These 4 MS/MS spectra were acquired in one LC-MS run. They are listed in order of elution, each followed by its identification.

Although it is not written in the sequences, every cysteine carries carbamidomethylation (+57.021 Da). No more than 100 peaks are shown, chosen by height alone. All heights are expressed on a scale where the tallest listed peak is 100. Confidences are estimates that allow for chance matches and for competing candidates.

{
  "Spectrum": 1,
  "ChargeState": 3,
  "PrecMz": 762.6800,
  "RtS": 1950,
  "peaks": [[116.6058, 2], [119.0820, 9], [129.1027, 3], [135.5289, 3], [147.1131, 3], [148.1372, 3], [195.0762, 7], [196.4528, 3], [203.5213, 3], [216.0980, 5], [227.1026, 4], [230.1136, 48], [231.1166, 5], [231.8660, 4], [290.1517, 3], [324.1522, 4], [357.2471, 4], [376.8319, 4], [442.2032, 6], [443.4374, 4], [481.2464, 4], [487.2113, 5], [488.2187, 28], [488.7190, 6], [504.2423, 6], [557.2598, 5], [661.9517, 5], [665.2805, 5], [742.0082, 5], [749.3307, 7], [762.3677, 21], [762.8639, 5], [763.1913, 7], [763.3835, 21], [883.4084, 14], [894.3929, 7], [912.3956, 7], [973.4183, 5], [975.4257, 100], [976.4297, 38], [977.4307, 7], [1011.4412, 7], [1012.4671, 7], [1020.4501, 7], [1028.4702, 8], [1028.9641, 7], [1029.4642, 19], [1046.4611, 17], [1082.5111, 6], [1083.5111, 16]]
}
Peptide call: TQPPEEETLSQAPESEEEQK
ID confidence: probable
Measured neutral mass: 2285.018 Da
Order not shown by the fragments: T1-Q2, P3-T8, L9-Q11, P13-E14, S15-Q19
Fragment annotation: 147.1131 y1; 749.3307 y6; 975.4257 y8; 488.2187 y8 2+; 1046.4611 y9; 230.1136 b2; 912.3956 b8; 129.1027 y1-H2O; 1020.4501 y18-NH3 2+; 665.2805 b6-NH3; 216.0980 internal-SQ; 227.1026 internal-PE; 231.1166 b2 13C; 488.7190 y8 2+ 13C; 976.4297 y8 13C; 977.4307 y8 13C2

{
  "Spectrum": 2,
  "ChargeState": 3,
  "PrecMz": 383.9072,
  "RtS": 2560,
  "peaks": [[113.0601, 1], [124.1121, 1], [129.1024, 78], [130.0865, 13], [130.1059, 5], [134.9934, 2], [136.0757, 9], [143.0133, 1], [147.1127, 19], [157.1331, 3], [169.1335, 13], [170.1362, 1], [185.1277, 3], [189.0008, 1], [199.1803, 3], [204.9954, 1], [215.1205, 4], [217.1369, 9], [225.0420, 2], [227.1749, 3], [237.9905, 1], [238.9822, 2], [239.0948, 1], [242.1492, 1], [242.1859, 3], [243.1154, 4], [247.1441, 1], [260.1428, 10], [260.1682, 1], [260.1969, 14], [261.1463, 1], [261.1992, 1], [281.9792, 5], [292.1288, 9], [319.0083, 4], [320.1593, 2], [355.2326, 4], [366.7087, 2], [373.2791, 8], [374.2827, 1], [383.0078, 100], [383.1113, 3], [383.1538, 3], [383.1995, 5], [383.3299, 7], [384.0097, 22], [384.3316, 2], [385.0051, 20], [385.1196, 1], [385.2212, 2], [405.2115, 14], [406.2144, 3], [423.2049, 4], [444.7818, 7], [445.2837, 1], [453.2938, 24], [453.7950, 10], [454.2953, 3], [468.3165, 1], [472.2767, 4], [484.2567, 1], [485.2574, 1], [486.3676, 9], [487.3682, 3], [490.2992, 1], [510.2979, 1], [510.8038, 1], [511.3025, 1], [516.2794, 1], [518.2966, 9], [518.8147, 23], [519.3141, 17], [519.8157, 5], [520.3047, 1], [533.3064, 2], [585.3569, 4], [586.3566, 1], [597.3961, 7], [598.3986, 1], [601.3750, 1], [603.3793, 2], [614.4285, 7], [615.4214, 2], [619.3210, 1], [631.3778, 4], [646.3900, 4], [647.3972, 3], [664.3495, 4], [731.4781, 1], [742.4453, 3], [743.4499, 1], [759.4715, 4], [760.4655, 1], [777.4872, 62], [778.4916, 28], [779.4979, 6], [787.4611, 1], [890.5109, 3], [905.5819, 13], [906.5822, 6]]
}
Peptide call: IMKYQLLLK
ID confidence: secure
Measured neutral mass: 1148.700 Da
Order not shown by the fragments: none
Fragment annotation: 147.1127 y1; 260.1969 y2; 373.2791 y3; 486.3676 y4; 614.4285 y5; 777.4872 y6; 905.5819 y7; 453.2938 y7 2+; 518.8147 y8 2+; 664.3495 b5; 890.5109 b7; 129.1024 y1-H2O; 130.0865 y1-NH3; 242.1859 y2-H2O; 597.3961 y5-NH3; 760.4655 y6-NH3; 444.7818 y7-NH3 2+; 510.2979 y8-NH3 2+; 217.1369 a2; 199.1803 internal-LL-CO; 227.1749 internal-LL; 242.1492 internal-QL; 260.1428 internal-MK; 292.1288 internal-YQ; 355.2326 internal-QLL; 405.2115 internal-YQL; 423.2049 internal-MKY; 468.3165 internal-QLLL; 518.2966 internal-YQLL; 533.3064 internal-KYQL; 136.0757 immonium Y; 130.1059 y1-H2O 13C; 261.1463 internal-MK 13C; 261.1992 y2 13C; 374.2827 y3 13C; 406.2144 internal-YQL 13C; 445.2837 y7-NH3 2+ 13C; 453.7950 y7 2+ 13C; 454.2953 y7 2+ 13C2; 487.3682 y4 13C; 510.8038 y8-NH3 2+ 13C; 511.3025 y8-NH3 2+ 13C2; 519.3141 y8 2+ 13C; 519.8157 y8 2+ 13C2; 598.3986 y5-NH3 13C; 778.4916 y6 13C; 779.4979 y6 13C2; 906.5822 y7 13C

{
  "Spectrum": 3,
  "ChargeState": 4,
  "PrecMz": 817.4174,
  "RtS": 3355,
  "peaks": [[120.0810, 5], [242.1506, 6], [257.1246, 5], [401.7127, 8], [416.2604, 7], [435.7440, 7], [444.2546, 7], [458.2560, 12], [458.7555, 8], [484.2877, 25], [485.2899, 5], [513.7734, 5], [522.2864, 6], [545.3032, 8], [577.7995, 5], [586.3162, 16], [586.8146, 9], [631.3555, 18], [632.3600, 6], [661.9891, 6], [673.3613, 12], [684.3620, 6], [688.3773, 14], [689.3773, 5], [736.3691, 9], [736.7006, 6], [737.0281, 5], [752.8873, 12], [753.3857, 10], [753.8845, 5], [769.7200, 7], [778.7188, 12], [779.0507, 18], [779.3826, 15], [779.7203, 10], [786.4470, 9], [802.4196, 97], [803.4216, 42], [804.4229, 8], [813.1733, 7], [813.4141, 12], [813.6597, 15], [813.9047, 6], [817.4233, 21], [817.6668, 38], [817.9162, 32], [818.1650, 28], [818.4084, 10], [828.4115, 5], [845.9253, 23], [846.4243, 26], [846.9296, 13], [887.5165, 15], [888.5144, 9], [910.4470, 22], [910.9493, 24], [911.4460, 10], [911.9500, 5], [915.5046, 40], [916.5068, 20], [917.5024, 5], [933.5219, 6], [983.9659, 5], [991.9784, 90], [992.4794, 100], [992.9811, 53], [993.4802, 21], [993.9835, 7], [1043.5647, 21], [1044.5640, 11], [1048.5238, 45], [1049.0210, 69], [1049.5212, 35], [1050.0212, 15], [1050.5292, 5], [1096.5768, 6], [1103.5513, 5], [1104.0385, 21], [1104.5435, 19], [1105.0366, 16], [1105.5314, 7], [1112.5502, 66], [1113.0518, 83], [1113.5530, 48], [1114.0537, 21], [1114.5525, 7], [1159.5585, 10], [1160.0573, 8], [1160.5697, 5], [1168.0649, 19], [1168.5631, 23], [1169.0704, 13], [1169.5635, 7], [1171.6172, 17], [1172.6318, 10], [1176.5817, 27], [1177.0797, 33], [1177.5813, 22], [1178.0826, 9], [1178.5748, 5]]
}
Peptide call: DRIVFGNIQQIYEWHRDYFLQELQR
ID confidence: secure
Measured neutral mass: 3265.640 Da
Order not shown by the fragments: D1-V4, R16-D17, L23-R25
Fragment annotation: 416.2604 y3; 545.3032 y4; 673.3613 y5; 786.4470 y6; 933.5219 y7; 1096.5768 y8; 684.3620 y10 2+; 752.8873 y11 2+; 845.9253 y12 2+; 910.4470 y13 2+; 991.9784 y14 2+; 1048.5238 y15 2+; 1112.5502 y16 2+; 1176.5817 y17 2+; 484.2877 b4; 631.3555 b5; 688.3773 b6; 802.4196 b7; 401.7127 b7 2+; 915.5046 b8; 458.2560 b8 2+; 1043.5647 b9; 522.2864 b9 2+; 1171.6172 b10; 586.3162 b10 2+; 778.7188 b18 3+; 1103.5513 y16-H2O 2+; 1104.0385 y16-NH3 2+; 1168.0649 y17-NH3 2+; 513.7734 b9-NH3 2+; 577.7995 b10-NH3 2+; 242.1506 internal-IQ; 257.1246 internal-QQ; 120.0810 immonium F; 458.7555 b8 2+ 13C; 485.2899 b4 13C; 586.8146 b10 2+ 13C; 632.3600 b5 13C; 689.3773 b6 13C; 753.3857 y11 2+ 13C; 753.8845 y11 2+ 13C2; 779.0507 b18 3+ 13C; 779.3826 b18 3+ 13C2; 779.7203 b18 3+ 13C3; 803.4216 b7 13C; 804.4229 b7 13C2; 846.4243 y12 2+ 13C; 846.9296 y12 2+ 13C2; 910.9493 y13 2+ 13C; 911.4460 y13 2+ 13C2; 911.9500 y13 2+ 13C3; 916.5068 b8 13C; 917.5024 b8 13C2; 992.4794 y14 2+ 13C; 992.9811 y14 2+ 13C2; 993.4802 y14 2+ 13C3; 1044.5640 b9 13C; 1049.0210 y15 2+ 13C; 1049.5212 y15 2+ 13C2; 1050.0212 y15 2+ 13C3; 1104.5435 y16-NH3 2+ 13C; 1105.0366 y16-NH3 2+ 13C2; 1105.5314 y16-NH3 2+ 13C3; 1113.0518 y16 2+ 13C; 1113.5530 y16 2+ 13C2; 1114.0537 y16 2+ 13C3; 1168.5631 y17-NH3 2+ 13C; 1169.0704 y17-NH3 2+ 13C2; 1169.5635 y17-NH3 2+ 13C3; 1177.0797 y17 2+ 13C; 1177.5813 y17 2+ 13C2; 1178.0826 y17 2+ 13C3

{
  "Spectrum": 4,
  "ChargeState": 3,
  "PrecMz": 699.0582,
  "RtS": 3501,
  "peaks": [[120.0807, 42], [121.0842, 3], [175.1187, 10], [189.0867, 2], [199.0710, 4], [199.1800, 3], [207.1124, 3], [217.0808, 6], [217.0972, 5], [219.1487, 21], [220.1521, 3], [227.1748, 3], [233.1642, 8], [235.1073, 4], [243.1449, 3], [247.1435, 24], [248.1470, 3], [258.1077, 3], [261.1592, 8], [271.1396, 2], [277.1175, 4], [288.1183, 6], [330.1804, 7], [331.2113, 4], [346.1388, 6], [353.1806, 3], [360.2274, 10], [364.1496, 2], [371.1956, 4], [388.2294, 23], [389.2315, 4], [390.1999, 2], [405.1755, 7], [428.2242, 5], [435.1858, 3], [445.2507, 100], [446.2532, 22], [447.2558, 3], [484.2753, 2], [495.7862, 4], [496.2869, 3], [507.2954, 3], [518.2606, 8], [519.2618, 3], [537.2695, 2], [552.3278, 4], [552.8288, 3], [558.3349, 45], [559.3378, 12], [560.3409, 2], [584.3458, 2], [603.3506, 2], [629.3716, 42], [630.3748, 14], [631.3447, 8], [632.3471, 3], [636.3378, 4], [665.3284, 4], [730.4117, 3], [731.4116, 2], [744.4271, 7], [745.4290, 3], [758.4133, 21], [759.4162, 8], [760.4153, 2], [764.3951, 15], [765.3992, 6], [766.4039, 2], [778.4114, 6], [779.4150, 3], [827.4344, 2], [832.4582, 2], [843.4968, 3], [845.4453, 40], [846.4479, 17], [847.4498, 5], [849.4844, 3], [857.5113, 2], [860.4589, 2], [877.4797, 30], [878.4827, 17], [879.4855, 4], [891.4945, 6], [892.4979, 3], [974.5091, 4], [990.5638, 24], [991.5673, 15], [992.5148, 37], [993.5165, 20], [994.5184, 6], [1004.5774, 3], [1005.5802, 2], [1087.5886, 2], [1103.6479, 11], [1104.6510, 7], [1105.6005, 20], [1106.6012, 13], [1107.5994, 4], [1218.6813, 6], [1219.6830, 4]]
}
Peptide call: VFLFEQIIIFSEALGGGVR
ID confidence: secure
Measured neutral mass: 2094.153 Da
Order not shown by the fragments: V1-F2, G17-V18
Fragment annotation: 175.1187 y1; 331.2113 y3; 388.2294 y4; 445.2507 y5; 558.3349 y6; 629.3716 y7; 758.4133 y8; 845.4453 y9; 992.5148 y10; 1105.6005 y11; 1218.6813 y12; 730.4117 y14 2+; 247.1435 b2; 360.2274 b3; 507.2954 b4; 636.3378 b5; 764.3951 b6; 877.4797 b7; 990.5638 b8; 1103.6479 b9; 428.2242 y5-NH3; 371.1956 y8-NH3 2+; 827.4344 y9-H2O; 974.5091 y10-H2O; 1087.5886 y11-H2O; 860.4589 b7-NH3; 219.1487 a2; 849.4844 a7; 189.0867 internal-SE-CO; 199.0710 internal-SE-H2O; 199.1800 internal-II-CO; 207.1124 internal-FS-CO; 217.0808 internal-SE; 217.0972 internal-FS-H2O; 227.1748 internal-II; 233.1642 internal-FL-CO; 235.1073 internal-FS; 258.1077 internal-EQ; 261.1592 internal-FL; 271.1396 internal-GGGV; 277.1175 internal-FE; 288.1183 internal-SEA; 346.1388 internal-FSE-H2O; 364.1496 internal-FSE; 390.1999 internal-LFE; 405.1755 internal-FEQ; 435.1858 internal-FSEA; 484.2753 internal-EQII; 518.2606 internal-LFEQ; 537.2695 internal-FLFE; 120.0807 immonium F; 121.0842 immonium F 13C; 220.1521 a2 13C; 248.1470 b2 13C; 389.2315 y4 13C; 446.2532 y5 13C; 447.2558 y5 13C2; 519.2618 internal-LFEQ 13C; 559.3378 y6 13C; 560.3409 y6 13C2; 630.3748 y7 13C; 759.4162 y8 13C; 760.4153 y8 13C2; 765.3992 b6 13C; 766.4039 b6 13C2; 846.4479 y9 13C; 847.4498 y9 13C2; 878.4827 b7 13C; 879.4855 b7 13C2; 991.5673 b8 13C; 993.5165 y10 13C; 994.5184 y10 13C2; 1104.6510 b9 13C; 1106.6012 y11 13C; 1107.5994 y11 13C2; 1219.6830 y12 13C

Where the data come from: Derived from Homo sapiens. Protease for the digest: trypsin. Which fragmentation method? HCD.